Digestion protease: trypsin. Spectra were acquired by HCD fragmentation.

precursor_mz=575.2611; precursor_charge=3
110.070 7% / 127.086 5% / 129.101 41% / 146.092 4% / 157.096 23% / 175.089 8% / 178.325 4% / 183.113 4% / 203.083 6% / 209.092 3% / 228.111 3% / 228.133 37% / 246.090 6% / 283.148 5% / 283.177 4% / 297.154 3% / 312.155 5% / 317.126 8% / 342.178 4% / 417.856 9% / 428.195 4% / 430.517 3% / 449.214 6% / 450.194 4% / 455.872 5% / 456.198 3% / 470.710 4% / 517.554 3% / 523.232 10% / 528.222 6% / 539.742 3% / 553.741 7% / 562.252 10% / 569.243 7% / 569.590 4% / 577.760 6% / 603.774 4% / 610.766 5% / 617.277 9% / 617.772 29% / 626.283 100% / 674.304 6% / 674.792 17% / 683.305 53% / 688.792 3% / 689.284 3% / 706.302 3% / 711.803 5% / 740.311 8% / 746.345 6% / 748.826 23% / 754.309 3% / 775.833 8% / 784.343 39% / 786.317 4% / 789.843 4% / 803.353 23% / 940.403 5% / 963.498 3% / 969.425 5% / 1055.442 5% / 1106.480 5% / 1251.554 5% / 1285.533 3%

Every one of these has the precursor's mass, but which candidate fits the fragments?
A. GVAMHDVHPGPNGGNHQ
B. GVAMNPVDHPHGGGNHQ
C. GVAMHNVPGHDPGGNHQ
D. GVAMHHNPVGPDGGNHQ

The peptide is GVAMNPVDHPHGGGNHQ (B).

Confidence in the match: confident, 99%
Labelled peaks: 569.243 [y_6], 706.302 [y_7], 803.353 [y_8], 940.403 [y_9], 470.710 [y_9 2+], 1055.442 [y_10], 528.222 [y_10 2+], 577.760 [y_11 2+], 1251.554 [y_12], 626.283 [y_12 2+], 683.305 [y_13 2+], 748.826 [y_14 2+], 784.343 [y_15 2+], 523.232 [y_15 3+], 157.096 [b_2], 228.133 [b_3], 689.284 [y_7-NH3], 786.317 [y_8-NH3], 617.277 [y_12-H2O 2+], 617.772 [y_12-NH3 2+], 674.304 [y_13-H2O 2+], 674.792 [y_13-NH3 2+], 740.311 [y_14-NH3 2+], 775.833 [y_15-NH3 2+], 456.198 [b_5-NH3], 129.101 [a_2], 569.590 [parent-NH3 3+], 175.089 [internal AM-CO], 203.083 [internal AM], 246.090 [internal MN], 312.155 [internal PVD], 317.126 [internal AMN], 449.214 [internal PVDH], 110.070 [immonium H]